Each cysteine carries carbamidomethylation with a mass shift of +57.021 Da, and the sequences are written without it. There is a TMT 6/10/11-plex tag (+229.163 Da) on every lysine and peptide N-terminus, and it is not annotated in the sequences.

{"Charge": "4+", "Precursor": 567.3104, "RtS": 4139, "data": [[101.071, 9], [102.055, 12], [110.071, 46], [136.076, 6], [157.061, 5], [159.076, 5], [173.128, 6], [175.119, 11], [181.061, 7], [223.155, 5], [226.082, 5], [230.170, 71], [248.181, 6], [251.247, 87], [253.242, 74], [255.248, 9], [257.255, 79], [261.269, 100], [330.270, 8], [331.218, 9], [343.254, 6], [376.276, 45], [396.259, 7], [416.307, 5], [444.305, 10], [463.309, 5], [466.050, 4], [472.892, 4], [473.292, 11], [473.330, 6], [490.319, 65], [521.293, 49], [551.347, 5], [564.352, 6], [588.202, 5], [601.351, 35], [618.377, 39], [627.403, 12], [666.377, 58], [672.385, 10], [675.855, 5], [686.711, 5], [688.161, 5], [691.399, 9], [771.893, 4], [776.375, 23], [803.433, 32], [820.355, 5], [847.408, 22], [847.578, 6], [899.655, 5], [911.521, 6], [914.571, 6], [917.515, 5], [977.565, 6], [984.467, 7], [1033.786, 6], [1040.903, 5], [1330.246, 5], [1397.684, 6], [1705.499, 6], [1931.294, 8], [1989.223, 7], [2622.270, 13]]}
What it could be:
1) LAHDHILSAESSSAQNK, 0.99
PTMs: only the fixed ones
Formula: C91[13C]8H162N26[15N]2O32
Calculated monoisotopic mass: 2265.2119 Da
Mass error: +0.3 ppm
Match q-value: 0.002
Organism: Mytilus galloprovincialis
Observed mass: 2265.212 Da
Stretches of unproven order: A2-H3, L7-A14
Explained peaks:
cleaved tag 230.17
y2+ 490.32
b4+ 666.38
H immonium 110.07
y1+ 376.28
y3+ 618.38
y3-NH3+ 601.35
b5+ 803.43
E immonium 102.06
y2-NH3+ 473.29
y4-NH3+ 672.39
Q immonium 101.07
b1+ 343.25
b3+ 551.35
y11++ 675.86

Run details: This sample is of Mytilus galloprovincialis origin. Sample details: run type: fraction series; material: gills; mixed conditions: control, solvent control (acetone) and TDCPP 10 µg/L at 7 and 28 days; extract: high pH reversed-phase peptide fraction; fraction: fraction 7. Enzyme: trypsin. The spectra were recorded on LTQ Orbitrap Elite.